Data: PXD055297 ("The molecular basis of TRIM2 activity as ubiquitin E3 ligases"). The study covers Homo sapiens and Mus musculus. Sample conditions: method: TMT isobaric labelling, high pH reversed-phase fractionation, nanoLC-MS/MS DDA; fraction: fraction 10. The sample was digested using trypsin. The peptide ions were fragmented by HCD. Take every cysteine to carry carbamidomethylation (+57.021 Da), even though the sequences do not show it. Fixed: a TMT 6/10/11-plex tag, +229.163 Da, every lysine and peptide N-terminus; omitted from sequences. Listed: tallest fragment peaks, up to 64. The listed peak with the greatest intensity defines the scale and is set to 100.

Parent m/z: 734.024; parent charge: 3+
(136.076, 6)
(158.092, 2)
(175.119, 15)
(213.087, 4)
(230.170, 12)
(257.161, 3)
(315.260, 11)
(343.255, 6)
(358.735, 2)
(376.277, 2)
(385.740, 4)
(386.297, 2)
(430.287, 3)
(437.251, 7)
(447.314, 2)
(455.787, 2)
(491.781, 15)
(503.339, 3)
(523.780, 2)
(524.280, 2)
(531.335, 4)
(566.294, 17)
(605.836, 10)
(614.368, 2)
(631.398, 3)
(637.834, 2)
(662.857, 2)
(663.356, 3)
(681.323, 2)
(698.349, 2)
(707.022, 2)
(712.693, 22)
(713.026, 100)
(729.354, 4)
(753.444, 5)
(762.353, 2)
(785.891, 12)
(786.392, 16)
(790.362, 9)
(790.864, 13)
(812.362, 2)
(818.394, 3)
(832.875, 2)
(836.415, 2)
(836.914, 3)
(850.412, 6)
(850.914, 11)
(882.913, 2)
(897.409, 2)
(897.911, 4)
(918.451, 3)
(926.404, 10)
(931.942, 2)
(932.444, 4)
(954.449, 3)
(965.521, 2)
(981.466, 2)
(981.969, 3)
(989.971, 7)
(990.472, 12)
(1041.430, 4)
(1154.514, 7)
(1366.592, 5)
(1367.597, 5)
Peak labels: 136.08 -> imm Y, 158.09 -> y1-NH3, 175.12 -> y1, 230.17 -> tag ion, 257.16 -> y2-NH3, 315.26 -> a1, 343.26 -> b1, 430.29 -> b2, 437.25 -> y3, 503.34 -> a3, 523.78 -> b7^2, 524.28 -> b7^2 13C, 531.34 -> b3, 566.29 -> y4, 614.37 -> b4-CH4SO, 637.83 -> b9^2, 681.32 -> y5, 712.69 -> prec-CH4SO^3, 812.36 -> y6, 926.40 -> y7, 1041.43 -> y8, 1154.51 -> y9, 1366.59 -> y11, 1367.60 -> y11 13C
Proposed peptides:
1. ISTM(ox)RPDIDNMDEYVR (99%)
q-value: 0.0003
Observed mass: 2199.050 Da
Peptide ends: one end was not made by the enzyme
Order taken from the database: M4-R5, P6-D7, Y14-V15